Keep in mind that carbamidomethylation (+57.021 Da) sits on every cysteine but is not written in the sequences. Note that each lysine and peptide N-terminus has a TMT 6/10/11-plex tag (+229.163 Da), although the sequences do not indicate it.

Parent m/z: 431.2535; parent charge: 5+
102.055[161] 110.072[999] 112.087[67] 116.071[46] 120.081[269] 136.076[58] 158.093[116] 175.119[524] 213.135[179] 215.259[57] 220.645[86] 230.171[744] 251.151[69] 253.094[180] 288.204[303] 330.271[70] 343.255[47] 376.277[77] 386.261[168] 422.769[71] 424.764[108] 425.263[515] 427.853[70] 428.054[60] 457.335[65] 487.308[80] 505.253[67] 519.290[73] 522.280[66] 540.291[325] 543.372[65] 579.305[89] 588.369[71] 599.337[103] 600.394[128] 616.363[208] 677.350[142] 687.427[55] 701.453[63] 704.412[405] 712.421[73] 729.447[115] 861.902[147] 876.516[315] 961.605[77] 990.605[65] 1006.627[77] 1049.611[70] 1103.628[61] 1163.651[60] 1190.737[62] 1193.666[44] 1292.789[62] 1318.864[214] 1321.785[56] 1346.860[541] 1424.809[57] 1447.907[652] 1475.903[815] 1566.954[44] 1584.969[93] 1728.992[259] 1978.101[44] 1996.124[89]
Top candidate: RTELFLKEHDHLR - secure
Calculated mass: 2151.2319 Da; Intensity explained: 74%; Bonds covered: 10 of 12; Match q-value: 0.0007; Order not fixed by the main ion series: R1-E3
Peaks accounted for: 102.055 (imm(E)); 110.072 (imm(H)); 112.087 (imm(R-NH3)); 120.081 (imm(F)); 158.093 (y1-NH3); 175.119 (y1); 213.135 (y3++); 230.171 (whole tag); 251.151 (HL internal); 253.094 (HD internal); 288.204 (y2); 425.263 (y3); 427.853 (p-NH3^5); 428.054 (p-NH3^5 M+1); 487.308 (KE internal); 522.280 (y4-H2O); 540.291 (y4); 588.369 (a3); 599.337 (b3-NH3); 600.394 (LKE internal); 616.363 (b3); 677.350 (y5); 701.453 (a4); 712.421 (b4-NH3); 729.447 (b4); 876.516 (b5); 1163.651 (y7); 1318.864 (a7); 1346.860 (b7); 1447.907 (a8); 1475.903 (b8)

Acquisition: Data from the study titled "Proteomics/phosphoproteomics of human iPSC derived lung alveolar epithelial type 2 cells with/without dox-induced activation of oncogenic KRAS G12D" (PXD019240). Organism(s): Homo sapiens. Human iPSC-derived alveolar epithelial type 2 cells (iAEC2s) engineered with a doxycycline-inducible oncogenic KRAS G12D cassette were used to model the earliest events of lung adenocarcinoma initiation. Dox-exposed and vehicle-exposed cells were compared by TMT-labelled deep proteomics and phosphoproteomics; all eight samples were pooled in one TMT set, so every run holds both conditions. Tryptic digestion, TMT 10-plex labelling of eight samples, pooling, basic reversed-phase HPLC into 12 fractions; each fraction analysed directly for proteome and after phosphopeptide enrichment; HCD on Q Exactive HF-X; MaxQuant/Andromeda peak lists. The sample: strain: iPSC line with NKX2-1 GFP and SFTPC tdTomato reporters; material: iPSC-derived alveolar epithelial type 2 cells; genotype: doxycycline-inducible KRAS G12D in AAVS1; extract: whole proteome; tmt mix: doxycycline vs vehicle. Proteins were cut into peptides with trypsin. The spectra were recorded on Q Exactive HF-X. Charge deconvolution was applied to those fragments whose charge was readable.